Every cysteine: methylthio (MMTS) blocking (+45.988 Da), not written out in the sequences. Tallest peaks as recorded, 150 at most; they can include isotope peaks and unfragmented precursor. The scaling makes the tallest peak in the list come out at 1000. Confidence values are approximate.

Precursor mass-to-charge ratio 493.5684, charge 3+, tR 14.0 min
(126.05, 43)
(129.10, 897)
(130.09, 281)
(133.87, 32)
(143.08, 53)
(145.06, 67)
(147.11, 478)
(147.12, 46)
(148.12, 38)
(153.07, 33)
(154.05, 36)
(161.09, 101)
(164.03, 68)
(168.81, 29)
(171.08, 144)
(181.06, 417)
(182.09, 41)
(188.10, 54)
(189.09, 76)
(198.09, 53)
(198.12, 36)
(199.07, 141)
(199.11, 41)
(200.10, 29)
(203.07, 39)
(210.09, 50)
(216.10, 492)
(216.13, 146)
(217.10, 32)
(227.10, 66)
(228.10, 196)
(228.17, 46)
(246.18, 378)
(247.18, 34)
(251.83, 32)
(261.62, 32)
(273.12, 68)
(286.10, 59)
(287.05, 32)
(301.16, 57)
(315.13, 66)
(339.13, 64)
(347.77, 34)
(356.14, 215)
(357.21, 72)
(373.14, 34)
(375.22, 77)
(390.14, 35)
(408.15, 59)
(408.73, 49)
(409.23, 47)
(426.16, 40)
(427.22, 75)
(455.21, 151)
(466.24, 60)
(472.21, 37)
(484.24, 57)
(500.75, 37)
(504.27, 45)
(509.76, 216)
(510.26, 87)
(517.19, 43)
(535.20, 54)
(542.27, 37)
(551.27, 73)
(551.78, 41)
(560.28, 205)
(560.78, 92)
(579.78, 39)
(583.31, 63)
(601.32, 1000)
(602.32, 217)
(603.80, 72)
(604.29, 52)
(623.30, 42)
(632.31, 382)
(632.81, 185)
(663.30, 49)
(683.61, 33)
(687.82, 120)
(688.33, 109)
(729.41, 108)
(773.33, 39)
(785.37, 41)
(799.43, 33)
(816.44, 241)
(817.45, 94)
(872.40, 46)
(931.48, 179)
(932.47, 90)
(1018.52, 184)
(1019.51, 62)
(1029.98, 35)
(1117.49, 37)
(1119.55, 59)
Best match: SQGSTSDSKPEEVK, confident, 99%
Calculated mass: 1477.6896 Da; Explained intensity: 77%; Cleavages seen: 12 of 13; Precursor neutral mass: 1477.683 Da
Ion assignments: 601.32 y5+, 129.10 y1-H2O+, 216.10 b2+, 147.11 y1+, 632.31 y12++, 246.18 y2+, 130.09 y1-NH3+, 816.44 y7+, 602.32 y5+ isotope, 509.76 y9++, 356.14 int PEE, 560.28 y10++, 632.81 y12++ isotope, 931.48 y8+, 455.21 int PEEV, 216.13 int SK, 171.08 int ST-H2O, 199.07 b2-NH3+, 687.82 y13-NH3++, 688.33 y13-NH3++ isotope, 729.41 y6+, 161.09 int ST-CO, 817.45 y7+ isotope, 560.78 y10++ isotope, 932.47 y8+ isotope, 510.26 y9++ isotope, 375.22 y3+, 189.09 int ST, 551.27 y10-H2O++, 357.21 y3-H2O+, 603.80 y11++, 273.12 b3+, 145.06 int GS, 227.10 int PE, 583.31 y5-H2O+, 466.24 y8++, 1119.55 y10+, 301.16 y5++, 484.24 int KPEE, 188.10 a2+, 198.09 b2-H2O+, 604.29 y11++ isotope, 408.73 y7++, 409.23 y7++ isotope, 228.17 y2-H2O+, 504.27 y4+, 623.30 y12-H2O++, 199.11 int PE-CO, 203.07 int SD, 148.12 y1+ isotope, 500.75 y9-H2O++, 198.12 int SK-H2O, 247.18 y2+ isotope, 217.10 b2+ isotope

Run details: Material from Marchantia polymorpha was analysed. Peptides were produced with trypsin as the protease. The instrument in this experiment was Orbitrap Exploris 480; ions were fragmented by HCD.